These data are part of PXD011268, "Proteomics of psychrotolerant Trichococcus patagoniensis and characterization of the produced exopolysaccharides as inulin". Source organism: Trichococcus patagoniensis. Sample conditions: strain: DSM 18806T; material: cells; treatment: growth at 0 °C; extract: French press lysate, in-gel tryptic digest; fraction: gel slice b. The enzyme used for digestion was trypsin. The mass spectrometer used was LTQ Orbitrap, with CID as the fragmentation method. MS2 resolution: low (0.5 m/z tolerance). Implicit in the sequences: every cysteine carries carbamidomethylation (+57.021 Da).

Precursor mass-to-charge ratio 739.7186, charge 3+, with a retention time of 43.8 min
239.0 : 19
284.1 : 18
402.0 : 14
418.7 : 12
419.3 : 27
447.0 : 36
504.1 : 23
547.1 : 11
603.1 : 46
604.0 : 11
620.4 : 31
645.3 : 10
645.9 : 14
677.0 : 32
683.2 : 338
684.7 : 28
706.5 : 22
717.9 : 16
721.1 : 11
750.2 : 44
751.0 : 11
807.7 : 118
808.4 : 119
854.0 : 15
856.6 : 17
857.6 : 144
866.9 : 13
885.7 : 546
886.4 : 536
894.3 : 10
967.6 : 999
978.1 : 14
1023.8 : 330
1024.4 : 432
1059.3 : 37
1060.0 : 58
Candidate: VALYGVDFLM(+15.99)QDKLNEFAK (0.99)
Explained intensity: 69%
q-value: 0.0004
Protein: Formate acetyltransferase (C8U37_10827, A0A2T5IKY9)
Protein positions: 177-195
Observed mass: 2216.134 Da
Annotated peaks: 447.0 = b_4, 504.1 = b_5, 603.1 = b_6, 604.0 = b_6 13C, 620.4 = y_10 2+, 683.2 = y_17 3+, 684.7 = b_12 2+, 706.5 = y_18 3+, 750.2 = y_12 2+, 808.4 = y_13 2+, 857.6 = y_14 2+, 885.7 = y_15 2+, 967.6 = y_16 2+, 1024.4 = y_17 2+, 1060.0 = y_18 2+